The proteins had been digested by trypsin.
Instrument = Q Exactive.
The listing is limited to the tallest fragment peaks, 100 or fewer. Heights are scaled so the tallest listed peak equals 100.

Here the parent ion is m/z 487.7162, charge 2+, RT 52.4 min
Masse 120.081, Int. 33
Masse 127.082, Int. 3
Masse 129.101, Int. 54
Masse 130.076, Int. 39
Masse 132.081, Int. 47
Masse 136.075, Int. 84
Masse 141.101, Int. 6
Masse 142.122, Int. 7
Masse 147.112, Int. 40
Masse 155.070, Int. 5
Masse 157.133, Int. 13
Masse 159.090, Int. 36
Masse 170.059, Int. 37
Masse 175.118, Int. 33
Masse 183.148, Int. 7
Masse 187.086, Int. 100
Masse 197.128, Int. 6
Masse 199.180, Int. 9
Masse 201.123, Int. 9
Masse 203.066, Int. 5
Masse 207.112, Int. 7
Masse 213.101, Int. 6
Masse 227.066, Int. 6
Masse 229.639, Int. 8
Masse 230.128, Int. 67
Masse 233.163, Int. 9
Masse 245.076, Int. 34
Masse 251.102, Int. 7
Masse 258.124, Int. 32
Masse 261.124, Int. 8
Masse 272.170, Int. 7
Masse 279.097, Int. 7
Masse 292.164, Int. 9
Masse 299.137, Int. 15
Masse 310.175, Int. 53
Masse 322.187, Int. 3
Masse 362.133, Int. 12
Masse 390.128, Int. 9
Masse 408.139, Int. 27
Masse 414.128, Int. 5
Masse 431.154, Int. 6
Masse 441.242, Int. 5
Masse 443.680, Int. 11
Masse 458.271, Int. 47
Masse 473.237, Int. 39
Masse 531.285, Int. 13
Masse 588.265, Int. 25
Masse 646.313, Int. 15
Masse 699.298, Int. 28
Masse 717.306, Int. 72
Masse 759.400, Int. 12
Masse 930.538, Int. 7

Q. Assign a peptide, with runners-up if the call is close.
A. AWEDYYK
Probability correct: 99%
Competing matches: none found

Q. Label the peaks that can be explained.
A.
y1-H2O: 129.101
immonium Y: 136.075
y1: 147.112
immonium W: 159.090
ED-H2O internal: 227.066
a2: 230.128
ED internal: 245.076
DY-CO internal: 251.102
b2: 258.124
DY internal: 279.097
y2-H2O: 292.164
y2: 310.175
EDY-H2O internal: 390.128
EDY internal: 408.139
WED internal: 431.154
y6-NH3++: 443.680
y3: 473.237
y4: 588.265
y5-H2O: 699.298
y5: 717.306

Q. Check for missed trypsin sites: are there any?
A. None were missed.

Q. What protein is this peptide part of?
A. Far upstream element (FUSE) binding protein 3 (Fubp3, Q3TIX6), residues 516 to 522.

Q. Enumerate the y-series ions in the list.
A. y1, y2, y3, y4 and y5.